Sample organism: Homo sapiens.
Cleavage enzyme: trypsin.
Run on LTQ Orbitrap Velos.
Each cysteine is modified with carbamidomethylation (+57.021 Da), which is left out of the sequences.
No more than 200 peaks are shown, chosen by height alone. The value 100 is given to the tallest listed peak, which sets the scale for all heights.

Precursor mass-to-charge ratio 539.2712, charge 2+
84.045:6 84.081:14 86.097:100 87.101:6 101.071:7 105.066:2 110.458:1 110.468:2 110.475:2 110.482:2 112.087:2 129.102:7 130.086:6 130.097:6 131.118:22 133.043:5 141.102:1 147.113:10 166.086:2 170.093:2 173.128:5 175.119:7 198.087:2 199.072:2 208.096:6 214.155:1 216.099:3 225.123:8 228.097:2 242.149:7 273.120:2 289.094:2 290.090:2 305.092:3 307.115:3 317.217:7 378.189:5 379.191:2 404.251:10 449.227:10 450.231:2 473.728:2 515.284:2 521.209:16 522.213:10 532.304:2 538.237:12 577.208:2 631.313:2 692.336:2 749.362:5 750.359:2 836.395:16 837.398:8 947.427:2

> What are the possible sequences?
IQSGCQSGIK (prob. 99%)

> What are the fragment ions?
147.113 y1; 317.217 y3; 404.251 y4; 532.304 y5; 692.336 y6; 749.362 y7; 836.395 y8; 242.149 b2; 129.102 y1-18; 130.086 y1-17; 515.284 y5-17; 947.427 y9-17; 473.728 y9-18^2; 225.123 b2-17; 214.155 a2; 198.087 internal-QS-18; 216.099 internal-QS; 273.120 internal-QSG; 289.094 internal-CQ; 305.092 internal-SGC; 84.045 Q-17 immonium; 84.081 K-17 immonium; 86.097 L/I immonium; 101.071 Q immonium; 133.043 C(cam) immonium; 87.101 L/I immonium iso1; 750.359 y7 iso1; 837.398 y8 iso1

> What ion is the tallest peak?
The peak at m/z 86.097 belongs to L/I immonium, i.e. the immonium ion of leucine or isoleucine.

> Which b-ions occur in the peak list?
b2.

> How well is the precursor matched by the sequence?
theoretical_mz=539.2715; error=-0.6 ppm.